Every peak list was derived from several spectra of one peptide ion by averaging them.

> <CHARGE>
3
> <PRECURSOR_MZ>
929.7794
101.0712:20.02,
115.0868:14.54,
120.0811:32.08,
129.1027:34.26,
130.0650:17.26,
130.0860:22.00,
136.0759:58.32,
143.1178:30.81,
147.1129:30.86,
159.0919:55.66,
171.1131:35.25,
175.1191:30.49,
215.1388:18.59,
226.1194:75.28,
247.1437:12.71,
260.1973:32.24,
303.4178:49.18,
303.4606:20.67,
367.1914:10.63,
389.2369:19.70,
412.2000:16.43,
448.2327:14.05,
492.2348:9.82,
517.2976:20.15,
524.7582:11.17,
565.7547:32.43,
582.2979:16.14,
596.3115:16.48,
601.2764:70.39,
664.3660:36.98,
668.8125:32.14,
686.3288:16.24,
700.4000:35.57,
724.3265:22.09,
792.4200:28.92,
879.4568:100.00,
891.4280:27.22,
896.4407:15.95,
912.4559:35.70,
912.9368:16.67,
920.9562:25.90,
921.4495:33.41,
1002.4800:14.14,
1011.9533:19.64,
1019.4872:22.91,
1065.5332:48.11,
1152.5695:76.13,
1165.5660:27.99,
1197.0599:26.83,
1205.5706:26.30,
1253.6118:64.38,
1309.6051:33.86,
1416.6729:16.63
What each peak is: 147.1129 [y1 +K], 260.1973 [y2 +L], 389.2369 [y3 +E], 517.2976 [y4 +Q], 664.3660 [y5 +F], 792.4200 [y6 +Q], 879.4568 [y7 +S], 1065.5332 [y8 +W], 1152.5695 [y9 +S], 1253.6118 [y10 +T], 1416.6729 [y11 +Y], 171.1131 [b2 +VA], 582.2979 [b5 +PQW], 686.3288 [b12^2], 129.1027 [y1-H2O], 130.0860 [y1-NH3], 143.1178 [a2], 226.1194 [int. PQ], 412.2000 [int. PQW], 596.3115 [int. PQWAI], 101.0712 [Q immonium], 120.0811 [F immonium], 136.0759 [Y immonium], 159.0919 [W immonium]
Best match: VAPQWAIHYSM[Oxidation]AYTSWSQFQELK [99%]
Mods: oxidation on M11; Calculated mass: 2786.3163 Da; Matched intensity: 55%; Order not shown by the fragments: V1-A2, P3-W5, A6-A12

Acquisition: Source species: Escherichia coli. The peptide ions were fragmented by HCD.